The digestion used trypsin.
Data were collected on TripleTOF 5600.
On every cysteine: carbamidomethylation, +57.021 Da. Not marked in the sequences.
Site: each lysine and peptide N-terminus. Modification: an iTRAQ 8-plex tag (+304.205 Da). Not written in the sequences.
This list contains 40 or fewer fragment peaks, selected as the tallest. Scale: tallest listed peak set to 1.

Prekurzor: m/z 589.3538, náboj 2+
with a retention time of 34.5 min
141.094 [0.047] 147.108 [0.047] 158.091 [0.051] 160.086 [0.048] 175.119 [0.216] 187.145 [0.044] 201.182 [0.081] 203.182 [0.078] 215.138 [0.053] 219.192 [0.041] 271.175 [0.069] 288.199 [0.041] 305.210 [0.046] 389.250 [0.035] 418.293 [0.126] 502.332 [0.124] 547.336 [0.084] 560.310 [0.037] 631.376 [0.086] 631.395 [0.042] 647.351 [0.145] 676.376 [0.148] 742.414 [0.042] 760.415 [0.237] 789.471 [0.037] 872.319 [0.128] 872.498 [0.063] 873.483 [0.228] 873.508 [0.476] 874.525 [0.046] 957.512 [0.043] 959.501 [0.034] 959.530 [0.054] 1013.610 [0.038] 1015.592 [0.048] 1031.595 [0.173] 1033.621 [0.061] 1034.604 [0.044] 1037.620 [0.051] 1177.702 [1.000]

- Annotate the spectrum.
  175.12 [y1], 288.20 [y2], 389.25 [y3], 502.33 [y4], 631.38 [y5], 760.42 [y6], 418.29 [b1], 547.34 [b2], 676.38 [b3], 789.47 [b4], 158.09 [y1-NH3], 271.18 [y2-NH3], 742.41 [y6-H2O], 872.50 [b5-H2O], 1177.70 [precursor], 305.21 [tag ion]

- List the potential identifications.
  * LEELTLR [99%]

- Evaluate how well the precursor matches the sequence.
  The computed m/z is 589.3583; the error is therefore -7.7 ppm.

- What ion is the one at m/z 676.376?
  The peak at m/z 676.376 is the ion b3, which here means the first 3 residues (LEE), charge 1+.

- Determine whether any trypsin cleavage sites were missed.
  No missed cleavages.

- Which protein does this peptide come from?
  Hypoxia up-regulated protein 1 (Hyou1, Q9JKR6), residues 723 to 729.